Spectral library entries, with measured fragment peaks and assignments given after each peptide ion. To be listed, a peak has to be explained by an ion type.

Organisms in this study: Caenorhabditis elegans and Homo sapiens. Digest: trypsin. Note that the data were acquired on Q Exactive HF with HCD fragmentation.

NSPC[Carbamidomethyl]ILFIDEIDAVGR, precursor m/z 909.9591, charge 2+
158.09;34.9 y1-NH3+
175.12;17.7 y1+
232.14;28.2 y2+
402.24;42.5 y4+
630.35;13.8 y6+
759.40;21.0 y7+
874.42;58.6 y8+
987.51;77.8 y9+
1134.57;100.0 y10+
1247.65;64.4 y11+
Match confidence: 0.90